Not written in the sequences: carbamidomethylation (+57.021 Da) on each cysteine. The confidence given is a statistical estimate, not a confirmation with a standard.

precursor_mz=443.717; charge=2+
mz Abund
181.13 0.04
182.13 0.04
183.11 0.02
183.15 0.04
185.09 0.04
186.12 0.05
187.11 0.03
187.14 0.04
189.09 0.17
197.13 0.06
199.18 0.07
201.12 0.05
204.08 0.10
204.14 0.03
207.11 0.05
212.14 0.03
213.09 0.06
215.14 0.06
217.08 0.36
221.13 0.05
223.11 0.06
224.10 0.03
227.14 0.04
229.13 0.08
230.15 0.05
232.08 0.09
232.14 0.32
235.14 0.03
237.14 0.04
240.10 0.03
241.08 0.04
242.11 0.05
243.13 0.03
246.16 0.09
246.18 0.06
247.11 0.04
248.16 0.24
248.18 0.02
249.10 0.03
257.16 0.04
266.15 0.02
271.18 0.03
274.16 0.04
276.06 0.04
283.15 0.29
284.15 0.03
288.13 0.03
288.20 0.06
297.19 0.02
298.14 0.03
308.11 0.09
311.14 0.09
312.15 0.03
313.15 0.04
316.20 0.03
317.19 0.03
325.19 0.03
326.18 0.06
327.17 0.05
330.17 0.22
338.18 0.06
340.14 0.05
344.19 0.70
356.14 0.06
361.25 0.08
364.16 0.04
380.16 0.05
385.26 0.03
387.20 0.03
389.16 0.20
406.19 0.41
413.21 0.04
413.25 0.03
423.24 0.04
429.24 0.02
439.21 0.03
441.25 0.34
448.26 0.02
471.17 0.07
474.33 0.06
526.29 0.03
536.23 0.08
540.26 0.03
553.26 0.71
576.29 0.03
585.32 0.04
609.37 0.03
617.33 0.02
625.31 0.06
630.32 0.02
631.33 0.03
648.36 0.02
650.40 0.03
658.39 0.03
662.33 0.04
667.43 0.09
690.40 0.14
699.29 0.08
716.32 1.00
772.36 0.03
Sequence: AVYFCAR
How sure: 95%
Other possibilities: none found
Molecular formula: C40H59N11O10S
Theoretical neutral mass: 885.4167 Da
Share of listed intensity explained: 30%
Cleavages seen: 4 of 6
Measured neutral mass: 885.419 Da
Peptide ends: one end was not made by the enzyme
Ions assigned: 246.16 y2, 406.19 y3, 553.26 y4, 716.32 y5, 229.13 y2-NH3, 389.16 y3-NH3, 536.23 y4-NH3, 699.29 y5-NH3, 471.17 int(YFC)

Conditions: Proteins were subjected to digestion with trypsin. Setup: Q Exactive, HCD.